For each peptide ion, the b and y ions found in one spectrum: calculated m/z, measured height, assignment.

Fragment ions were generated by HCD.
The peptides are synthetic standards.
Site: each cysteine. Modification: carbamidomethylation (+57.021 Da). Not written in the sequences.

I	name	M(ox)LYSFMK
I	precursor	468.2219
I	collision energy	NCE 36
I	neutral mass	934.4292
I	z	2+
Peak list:
147.113,100 y1+
261.127,21 b2+
278.153,95 y2+
424.190,11 b3+
425.222,36 y3+
512.254,67 y4+
675.317,49 y5+
788.401,10 y6+

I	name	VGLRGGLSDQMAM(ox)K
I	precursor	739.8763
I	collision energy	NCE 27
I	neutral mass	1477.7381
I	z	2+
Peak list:
147.113,64 y1+
294.148,57 y2+
365.185,36 y3+
492.267,43 b10++
496.226,29 y4+
557.787,29 b11++
593.306,29 b12++
624.284,43 y5+
653.409,21 b7+
666.824,21 b13++
690.342,21 y13++
855.468,100 b9+
983.527,43 b10+
1114.567,36 b11+
1185.604,86 b12+

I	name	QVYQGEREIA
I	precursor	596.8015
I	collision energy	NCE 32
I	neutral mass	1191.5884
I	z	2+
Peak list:
203.139,2 y2+
228.134,14 b2+
391.198,7 b3+
488.283,6 y4+
495.736,2 b8++
552.278,5 b9++
617.325,4 y5+
674.347,58 y6+
802.405,34 y7+
965.469,100 y8+
990.464,2 b8+
1064.537,5 y9+

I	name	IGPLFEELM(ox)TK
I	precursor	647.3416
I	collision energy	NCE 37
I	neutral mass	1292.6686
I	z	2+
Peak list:
147.113,13 y1+
171.113,11 b2+
248.160,20 y2+
268.166,50 b3+
381.250,2 b4+
395.196,39 y3+
508.280,31 y4+
562.289,16 y9++
590.800,1 y10++
637.323,31 y5+
766.365,54 y6+
786.403,4 b7+
913.434,100 y7+
1026.518,36 y8+
1123.570,5 y9+
1180.592,8 y10+

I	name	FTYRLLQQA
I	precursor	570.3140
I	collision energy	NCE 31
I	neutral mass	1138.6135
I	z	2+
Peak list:
218.114,28 y2+
249.123,27 b2+
341.190,2 b5++
346.172,6 y3+
397.732,7 b6++
459.256,1 y4+
461.761,19 b7++
525.790,7 b8++
568.288,21 b4+
681.372,22 b5+
728.441,7 y6+
794.456,80 b6+
891.505,35 y7+
922.515,100 b7+
992.552,10 y8+
1050.573,2 b8+

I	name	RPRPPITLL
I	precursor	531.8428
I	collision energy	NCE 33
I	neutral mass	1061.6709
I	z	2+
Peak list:
132.102,18 y1+
245.186,38 y2+
254.161,21 b2+
302.688,5 b5++
346.234,5 y3+
359.230,19 b6++
409.753,70 b7++
410.262,52 b3+
466.295,57 b8++
556.370,4 y5+
653.423,63 y6+
717.452,5 b6+
809.524,15 y7+
906.577,100 y8+

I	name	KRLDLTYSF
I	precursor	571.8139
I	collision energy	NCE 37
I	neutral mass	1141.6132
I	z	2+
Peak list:
166.086,100 y1+
253.118,82 y2+
257.161,3 b4++
285.203,6 b2+
313.703,1 b5++
364.227,5 b6++
398.287,2 b3+
416.182,2 y3+
445.758,3 b7++
489.274,3 b8++
513.314,49 b4+
626.398,21 b5+
727.446,35 b6+
890.509,25 b7+
977.541,6 b8+

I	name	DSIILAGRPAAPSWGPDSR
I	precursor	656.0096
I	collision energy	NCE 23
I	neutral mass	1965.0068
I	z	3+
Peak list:
203.066,1 b2+
262.151,5 y2+
316.150,26 b3+
413.743,2 b8++
429.234,23 b4+
451.212,15 y8++
474.231,2 y4+
531.252,7 y5+
542.318,6 b5+
570.775,2 y11++
613.356,6 b6+
648.826,5 y12++
677.337,51 y13++
712.855,69 y14++
769.397,100 y15++
825.939,58 y16++
882.481,4 y17++
901.416,8 y8+
994.568,2 b10+
1065.605,13 b11+
1140.543,4 y11+

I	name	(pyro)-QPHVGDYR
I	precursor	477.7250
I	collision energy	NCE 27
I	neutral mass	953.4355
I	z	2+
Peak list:
175.119,4 y1+
209.092,4 b2+
338.182,100 y2+
346.151,30 b3+
373.683,35 y6++
445.219,18 b4+
453.209,3 y3+
502.241,4 b5+
510.231,41 y4+
609.299,17 y5+
617.268,52 b6+
746.358,7 y6+
780.331,1 b7+